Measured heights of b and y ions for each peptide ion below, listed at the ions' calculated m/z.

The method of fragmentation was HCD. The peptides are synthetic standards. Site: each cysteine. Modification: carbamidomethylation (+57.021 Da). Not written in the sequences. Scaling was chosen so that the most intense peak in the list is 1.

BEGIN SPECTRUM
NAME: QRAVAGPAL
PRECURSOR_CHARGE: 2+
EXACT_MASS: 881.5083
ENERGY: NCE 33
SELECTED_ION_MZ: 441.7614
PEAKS
132.102:0.13 y1
285.167:0.02 b2
292.169:0.04 b6++
300.192:0.05 y3
340.696:0.03 b7++
356.204:0.02 b3
357.213:0.02 y4
455.272:0.05 b4
526.310:0.08 b5
527.319:0.02 y6
583.331:1.00 b6
680.384:0.01 b7
751.421:0.20 b8
END SPECTRUM

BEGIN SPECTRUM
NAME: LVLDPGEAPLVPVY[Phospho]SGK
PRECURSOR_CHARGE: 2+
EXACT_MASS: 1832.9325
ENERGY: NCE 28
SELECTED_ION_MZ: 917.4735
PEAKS
204.134:0.01 y2
213.160:0.29 b2
291.166:0.03 y3
326.244:0.04 b3
441.271:0.13 b4
520.265:0.01 y9++
534.196:0.06 y4
538.324:0.01 b5
595.345:0.01 b6
633.264:0.01 y5
697.342:0.41 y13++
724.388:0.06 b7
730.317:1.00 y6
754.855:0.04 y14++
795.425:0.17 b8
811.397:0.01 y15++
829.386:0.11 y7
892.477:0.04 b9
942.470:0.02 y8
1005.562:0.03 b10
1039.522:0.50 y9
1104.630:0.11 b11
1110.559:0.16 y10
1239.602:0.02 y11
1296.624:0.06 y12
1393.676:0.29 y13
1508.703:0.03 y14
1621.787:0.02 y15
END SPECTRUM

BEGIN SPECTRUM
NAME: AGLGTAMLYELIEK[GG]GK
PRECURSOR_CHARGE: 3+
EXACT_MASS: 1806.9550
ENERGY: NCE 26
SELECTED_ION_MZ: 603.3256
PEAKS
129.066:0.06 b2
147.113:0.04 y1
204.134:0.14 y2
242.150:0.12 b3
299.171:0.07 b4
344.703:0.10 y5++
400.219:0.02 b5
401.245:0.09 y6++
446.272:0.17 y3
465.766:0.04 y7++
471.256:0.03 b6
547.298:0.10 y8++
575.315:0.71 y4
602.297:0.06 b7
603.840:0.23 y9++
669.360:0.09 y10++
688.399:0.60 y5
704.879:0.17 y11++
715.381:0.14 b8
755.403:0.20 y12++
783.913:1.00 y13++
801.483:0.35 y6
831.432:0.06 b15++
840.455:0.21 y14++
868.966:0.31 y15++
878.444:0.07 b9
930.525:0.25 y7
1007.487:0.25 b10
1093.589:0.25 y8
1120.571:0.11 b11
1206.673:0.07 y9
1337.713:0.03 y10
END SPECTRUM

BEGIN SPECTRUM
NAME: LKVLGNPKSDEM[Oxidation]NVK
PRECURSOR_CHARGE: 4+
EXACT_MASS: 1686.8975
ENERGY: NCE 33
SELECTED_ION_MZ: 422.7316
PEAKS
147.113:1.00 y1
242.186:0.69 b2
246.181:0.38 y2
254.133:0.02 y4++
341.255:0.46 b3
355.174:0.09 y9+++
360.224:0.50 y3
454.339:0.13 b4
483.732:0.17 y8++
507.260:0.28 y4
511.360:0.24 b5
525.612:0.04 y14+++
526.809:0.21 b10++
532.258:0.95 y9++
589.280:0.04 y10++
591.330:0.10 b11++
617.790:0.10 y11++
625.403:0.07 b6
636.302:0.14 y5
674.332:0.16 y12++
723.867:0.04 y13++
751.329:0.05 y6
838.361:0.45 y7
966.456:0.07 y8
1063.509:0.06 y9
END SPECTRUM